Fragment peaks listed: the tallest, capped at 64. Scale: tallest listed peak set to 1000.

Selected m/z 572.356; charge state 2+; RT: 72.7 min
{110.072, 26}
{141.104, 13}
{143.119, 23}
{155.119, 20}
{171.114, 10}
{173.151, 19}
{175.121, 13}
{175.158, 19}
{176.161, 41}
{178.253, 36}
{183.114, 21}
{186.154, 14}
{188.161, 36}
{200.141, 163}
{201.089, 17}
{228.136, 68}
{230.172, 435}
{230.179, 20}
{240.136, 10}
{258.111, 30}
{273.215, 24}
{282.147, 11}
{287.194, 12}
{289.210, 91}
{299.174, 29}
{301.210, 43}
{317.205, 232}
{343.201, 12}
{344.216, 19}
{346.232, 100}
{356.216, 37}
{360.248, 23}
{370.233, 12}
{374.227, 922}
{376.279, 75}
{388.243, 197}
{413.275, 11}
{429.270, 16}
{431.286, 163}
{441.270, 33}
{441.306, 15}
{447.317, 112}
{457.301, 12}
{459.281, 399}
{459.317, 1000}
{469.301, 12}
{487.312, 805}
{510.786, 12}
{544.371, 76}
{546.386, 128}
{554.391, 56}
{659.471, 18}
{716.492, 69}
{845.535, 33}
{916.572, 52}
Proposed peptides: {"NIAEGIVAK[TMT6plex]": "high"}
Modified residues: a TMT 6/10/11-plex tag on K9
Formula: C48[13C]4H91N12[15N]O15
Theoretical neutral mass: 1142.6862 Da
Intensity explained: 20%
Backbone bonds with an ion: 7 of 8
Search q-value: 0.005
Source protein: Elongation factor G (fusA, B8G1W3)
Protein positions: 680-688
Order taken from the database: N1-I2
Explained peaks: a(2)+ = 200.141, b(2)+ = 228.136, cleaved tag = 230.172, b(3)-NH3+ = 282.147, b(3)+ = 299.174, y(1)+ = 376.279, y(2)+ = 447.317, y(3)+ = 546.386, y(4)+ = 659.471, y(5)+ = 716.492, y(6)+ = 845.535, y(7)+ = 916.572

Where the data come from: The analysed material came from Desulfitobacterium hafniense DCB-2. Sample details: strain: DCB-2; material: cells; extract: OFF-Gel peptide fraction; fraction: 05. The digestion used trypsin. Instrument = Orbitrap Fusion Lumos; fragmentation = HCD.